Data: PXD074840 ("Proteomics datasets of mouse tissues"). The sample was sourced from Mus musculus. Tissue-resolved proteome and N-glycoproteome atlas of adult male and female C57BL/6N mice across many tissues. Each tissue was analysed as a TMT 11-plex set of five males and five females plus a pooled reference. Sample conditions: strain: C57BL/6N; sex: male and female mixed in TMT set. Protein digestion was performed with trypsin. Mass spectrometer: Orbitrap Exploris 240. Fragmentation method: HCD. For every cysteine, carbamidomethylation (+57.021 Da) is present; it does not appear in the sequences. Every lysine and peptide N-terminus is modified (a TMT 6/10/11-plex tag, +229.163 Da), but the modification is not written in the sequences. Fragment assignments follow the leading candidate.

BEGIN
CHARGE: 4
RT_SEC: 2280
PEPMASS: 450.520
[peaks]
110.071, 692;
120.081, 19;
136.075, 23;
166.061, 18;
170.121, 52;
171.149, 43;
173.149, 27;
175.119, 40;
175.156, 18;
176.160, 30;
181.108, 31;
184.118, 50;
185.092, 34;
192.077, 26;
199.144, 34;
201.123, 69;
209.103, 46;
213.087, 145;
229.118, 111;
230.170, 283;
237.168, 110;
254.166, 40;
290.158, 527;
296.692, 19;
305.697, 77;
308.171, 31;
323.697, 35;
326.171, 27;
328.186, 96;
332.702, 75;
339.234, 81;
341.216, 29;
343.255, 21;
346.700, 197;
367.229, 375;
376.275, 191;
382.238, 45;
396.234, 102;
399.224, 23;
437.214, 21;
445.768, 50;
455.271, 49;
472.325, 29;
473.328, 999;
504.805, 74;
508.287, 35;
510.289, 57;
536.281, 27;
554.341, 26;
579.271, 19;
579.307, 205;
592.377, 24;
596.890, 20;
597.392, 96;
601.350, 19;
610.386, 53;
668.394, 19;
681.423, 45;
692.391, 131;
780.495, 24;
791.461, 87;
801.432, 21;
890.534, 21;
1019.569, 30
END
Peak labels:
y1	376.275
y2	473.328
y2++	237.168
y3	610.386
y3++	305.697
y4	681.423
y4++	341.216
y5	780.495
y6++	455.271
y7++	504.805
y8++	554.341
y10++	668.394
b1	367.229
b1++	184.118
b3	579.307
b3++	290.158
b4	692.391
b4++	346.700
b5	791.461
b5++	396.234
b6	890.534
b6++	445.768
b7	1019.569
b7++	510.289
y3-H2O	592.377
y4-NH3++	332.702
y5-NH3++	382.238
a1	339.234
VV-CO internal	171.149
AH-CO internal	181.108
PD-CO internal	185.092
VV internal	199.144
DL-CO internal	201.123
AH internal	209.103
PD internal	213.087
DL internal	229.118
VAH internal	308.171
PDL internal	326.171
DLV internal	328.186
VEVA internal	399.224
EVAH internal	437.214
Imm-H	110.071
tag ion	230.170
Possible peptides:
#1 HPDLVVEVAHPK (confidence 99%)
Theoretical neutral mass: 1798.0507 Da
Bond coverage: 11 of 11
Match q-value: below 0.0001
From protein: Aspartate dehydrogenase domain-containing protein (Aspdh, Q9DCQ2)
Residues: 71-82
Protein's organism: Mus musculus
Order taken from the database: none